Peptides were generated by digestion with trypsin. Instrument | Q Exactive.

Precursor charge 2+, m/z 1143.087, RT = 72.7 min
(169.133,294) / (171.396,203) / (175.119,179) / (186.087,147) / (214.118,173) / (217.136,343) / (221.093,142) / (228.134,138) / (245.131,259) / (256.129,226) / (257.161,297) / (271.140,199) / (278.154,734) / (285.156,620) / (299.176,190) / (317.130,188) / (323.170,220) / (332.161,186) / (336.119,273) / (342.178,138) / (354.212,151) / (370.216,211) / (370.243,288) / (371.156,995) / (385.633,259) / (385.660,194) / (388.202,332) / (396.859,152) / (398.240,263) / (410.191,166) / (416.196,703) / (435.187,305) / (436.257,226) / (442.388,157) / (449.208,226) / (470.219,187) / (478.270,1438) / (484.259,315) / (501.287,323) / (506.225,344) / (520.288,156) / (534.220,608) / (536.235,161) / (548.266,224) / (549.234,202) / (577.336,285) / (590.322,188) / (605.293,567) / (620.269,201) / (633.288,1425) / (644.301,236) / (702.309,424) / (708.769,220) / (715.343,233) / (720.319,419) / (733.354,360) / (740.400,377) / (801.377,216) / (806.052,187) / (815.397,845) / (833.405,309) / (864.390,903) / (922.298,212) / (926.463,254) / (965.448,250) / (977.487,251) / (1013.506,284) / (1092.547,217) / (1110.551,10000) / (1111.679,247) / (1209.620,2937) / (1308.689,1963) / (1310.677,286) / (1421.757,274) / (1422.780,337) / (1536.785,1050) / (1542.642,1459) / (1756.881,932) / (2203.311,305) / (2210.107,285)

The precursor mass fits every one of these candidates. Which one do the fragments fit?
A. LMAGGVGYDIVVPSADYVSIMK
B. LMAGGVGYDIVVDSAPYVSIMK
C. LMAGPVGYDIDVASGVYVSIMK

The answer is A. b and y ions matched in the spectrum: 15 for A, 13 for B and 5 for C.

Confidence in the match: 0.99
Fragment matches: y(2) 278.154, y(4) 478.270, y(5) 577.336, y(6) 740.400, y(8) 926.463, y(9) 1013.506, y(10) 1110.551, y(11) 1209.620, y(12) 1308.689, y(13) 1421.757, y(14) 1536.785, y(16) 1756.881, b(2) 245.131, b(9) 864.390, b(10) 977.487, y(10)-H2O 1092.547, a(2) 217.136, int(AGG) 186.087, int(GGV) 214.118, int(GY) 221.093, int(PSA) 256.129, int(GGVG) 271.140, int(AGGV) 285.156, int(MAGG) 317.130, int(SIM) 332.161, int(GYD) 336.119, int(PSAD) 371.156, int(VGYD) 435.187, int(PSADY) 534.220, int(PSADYV) 633.288